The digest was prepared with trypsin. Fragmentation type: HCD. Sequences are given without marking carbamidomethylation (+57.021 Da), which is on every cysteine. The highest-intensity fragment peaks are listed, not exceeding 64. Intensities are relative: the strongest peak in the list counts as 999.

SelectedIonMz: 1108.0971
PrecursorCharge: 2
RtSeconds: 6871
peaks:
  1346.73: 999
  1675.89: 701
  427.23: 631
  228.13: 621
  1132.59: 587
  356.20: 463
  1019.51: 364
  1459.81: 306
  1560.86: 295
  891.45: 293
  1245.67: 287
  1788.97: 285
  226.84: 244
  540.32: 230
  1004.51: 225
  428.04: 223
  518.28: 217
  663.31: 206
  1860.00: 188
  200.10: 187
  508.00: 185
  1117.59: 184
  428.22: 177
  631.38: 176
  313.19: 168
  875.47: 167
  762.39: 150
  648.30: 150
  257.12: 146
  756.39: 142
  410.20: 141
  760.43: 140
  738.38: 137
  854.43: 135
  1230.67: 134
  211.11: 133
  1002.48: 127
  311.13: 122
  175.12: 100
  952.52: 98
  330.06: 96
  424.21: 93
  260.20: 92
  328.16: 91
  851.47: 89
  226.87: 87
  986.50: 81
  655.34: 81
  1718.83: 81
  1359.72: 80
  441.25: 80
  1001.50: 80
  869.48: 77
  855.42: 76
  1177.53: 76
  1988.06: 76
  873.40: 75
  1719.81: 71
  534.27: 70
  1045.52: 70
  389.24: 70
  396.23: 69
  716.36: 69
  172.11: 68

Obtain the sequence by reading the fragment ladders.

Converting the precursor at m/z 1108.0971 (2+) to neutral mass gives 2214.180 Da.

y ladder (C-terminus first), start = water + proton (19.018):
y2 260.20: +241.18 = a gap, perhaps K + L/I
y3 389.24: +129.04 = E
y4 518.28: +129.04 = E
y5 631.38: +113.10 = L/I
y7 891.45: +260.07 = a gap, perhaps E + M
y8 1019.51: +128.06 = Q
y9 1132.59: +113.08 = L/I
y10 1245.67: +113.08 = L/I
y11 1346.73: +101.06 = T
y12 1459.81: +113.08 = L/I
y13 1560.86: +101.05 = T
y14 1675.89: +115.03 = D
y15 1788.97: +113.08 = L/I
y16 1860.00: +71.03 = A
y17 1988.06: +128.06 = Q
Interval from the last y ion to the full peptide (MH+): 227.13 = a gap, perhaps A + R, or L/I + N, or Q + V

The b ladder begins at 1.007 (a proton) and is read from the N-terminus:
b2 228.13: +227.12 = a gap, perhaps A + R, or L/I + N, or Q + V
b3 356.20: +128.07 = Q
b4 427.23: +71.03 = A
b5 540.32: +113.09 = L/I
b6 655.34: +115.02 = D
b7 756.39: +101.05 = T
b8 869.48: +113.09 = L/I

From these steps alone: [227.12 Da]QALDTLTLLQ[260.07 Da]LEE[241.18 Da]. Each L may be isoleucine.

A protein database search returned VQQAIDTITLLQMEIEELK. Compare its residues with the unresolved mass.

227.12 = VQ (calculated 227.127)
260.07 = ME (calculated 260.083)
241.18 = LK (calculated 241.179)
Calculated mass 2214.182 Da; observed 2214.180 Da.

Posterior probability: 99%
Annotated peaks: 172.11 is internal-QA-CO, 200.10 is internal-QA, 211.11 is b2-NH3+, 228.13 is b2+, 257.12 is internal-QQ, 260.20 is y2+, 313.19 is internal-QAI, 328.16 is internal-QQA, 356.20 is b3+, 389.24 is y3+, 410.20 is b4-NH3+, 427.23 is b4+, 441.25 is internal-QQAI, 518.28 is y4+, 540.32 is b5+, 631.38 is y5+, 655.34 is b6+, 738.38 is b7-H2O+, 756.39 is b7+, 851.47 is b8-H2O+, 869.48 is b8+, 891.45 is y7+, 952.52 is b9-H2O+, 1001.50 is y8-H2O+, 1002.48 is y8-NH3+, 1019.51 is y8+, 1132.59 is y9+, 1245.67 is y10+, 1346.73 is y11+, 1459.81 is y12+, 1560.86 is y13+, 1675.89 is y14+, 1788.97 is y15+, 1860.00 is y16+, 1988.06 is y17+